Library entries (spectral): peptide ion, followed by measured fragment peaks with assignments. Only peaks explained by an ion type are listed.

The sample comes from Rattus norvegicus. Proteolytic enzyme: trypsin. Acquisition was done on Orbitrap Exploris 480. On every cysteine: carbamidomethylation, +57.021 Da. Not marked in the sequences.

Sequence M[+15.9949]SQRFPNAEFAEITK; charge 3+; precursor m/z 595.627
120.081 / 99 Imm-F
129.102 / 100 y1-H2O+
147.113 / 44 y1+
207.080 / 7 a2+
248.161 / 38 y2+
348.155 / 17 internal AEF
361.245 / 18 y3+
490.287 / 14 y4+
519.233 / 12 b4+
561.325 / 27 y5+
638.308 / 22 a5+
666.301 / 24 b5+
708.393 / 43 y6+
837.437 / 27 y7+
877.399 / 17 b7+
884.436 / 6 b8-CH4SO+
908.473 / 14 y8+
948.437 / 14 b8+
How sure: confident

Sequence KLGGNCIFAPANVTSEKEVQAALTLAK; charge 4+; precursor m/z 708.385
120.081 / 100 Imm-F
129.102 / 81 y1-H2O+
141.102 / 26 b3-H2O++
147.113 / 33 y1+
218.150 / 24 y2+
240.134 / 11 internal APA
283.140 / 43 internal PAN
331.235 / 11 y3+
382.208 / 16 internal PANV
432.282 / 22 y4+
545.365 / 10 y5+
616.404 / 12 y6+
624.012 / 15 y18+++
630.303 / 51 b6+
687.442 / 15 y7+
743.386 / 53 b7+
815.499 / 17 y8+
890.455 / 22 b8+
914.568 / 14 y9+
961.493 / 63 b9+
1043.607 / 15 y10+
1171.702 / 9 y11+
1229.636 / 16 y23-NH3++
1387.785 / 12 y13+
1415.759 / 29 p++
1488.826 / 13 y14+
1701.946 / 13 y16+
1870.029 / 43 y18+
1941.062 / 12 y19+
How sure: confident

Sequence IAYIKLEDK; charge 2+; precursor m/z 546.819
129.102 / 100 y1-H2O+
136.076 / 75 Imm-Y
147.113 / 36 y1+
157.134 / 38 a2+
185.129 / 29 b2+
207.113 / 10 internal AY-CO
235.107 / 10 internal AY
242.187 / 5 internal IK
249.160 / 14 internal YI-CO
262.140 / 17 y2+
277.156 / 5 internal YI
348.192 / 15 b3+
373.172 / 8 y3-H2O+
454.758 / 18 y7++
490.277 / 21 y8++
504.267 / 25 y4+
518.338 / 4 internal YIKL
589.374 / 5 b5+
632.362 / 40 y5+
745.446 / 29 y6+
908.509 / 39 y7+
979.546 / 30 y8+
How sure: confident